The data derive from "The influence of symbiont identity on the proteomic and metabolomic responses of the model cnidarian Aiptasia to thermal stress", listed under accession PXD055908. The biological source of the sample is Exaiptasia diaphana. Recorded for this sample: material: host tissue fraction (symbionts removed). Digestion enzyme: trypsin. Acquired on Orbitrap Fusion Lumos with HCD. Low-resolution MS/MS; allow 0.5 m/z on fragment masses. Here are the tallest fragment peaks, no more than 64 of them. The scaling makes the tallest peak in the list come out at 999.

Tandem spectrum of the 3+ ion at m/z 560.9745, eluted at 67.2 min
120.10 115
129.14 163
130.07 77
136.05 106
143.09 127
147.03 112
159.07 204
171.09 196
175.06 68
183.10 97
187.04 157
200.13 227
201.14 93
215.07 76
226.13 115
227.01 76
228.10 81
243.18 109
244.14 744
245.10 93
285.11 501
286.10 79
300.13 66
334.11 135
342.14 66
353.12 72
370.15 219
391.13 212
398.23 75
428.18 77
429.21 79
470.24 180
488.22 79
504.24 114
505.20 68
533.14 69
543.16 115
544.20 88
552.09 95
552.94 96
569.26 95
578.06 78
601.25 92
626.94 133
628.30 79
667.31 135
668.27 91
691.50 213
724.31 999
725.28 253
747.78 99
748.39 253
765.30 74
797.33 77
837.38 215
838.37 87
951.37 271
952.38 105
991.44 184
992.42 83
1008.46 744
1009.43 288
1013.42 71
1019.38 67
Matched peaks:
129.14: y1-H2O
147.03: y1
159.07: a2
187.04: b2
226.13: y2-H2O
244.14: y2
285.11: y5²⁺
300.13: b3
429.21: b4
470.24: y4
569.26: y5
626.94: y11²⁺
691.50: y12²⁺
748.39: y13²⁺
797.33: y7
1013.42: b9
Shortlist:
1) DALEVLDKEVVPEPK, 0.99
Modified residues: none; Explained intensity: 31%; Bond coverage: 9 of 14; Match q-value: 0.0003; Taxon: Exaiptasia diaphana; Residues the ladder does not order: D1-A2, V5-K8, P12-E13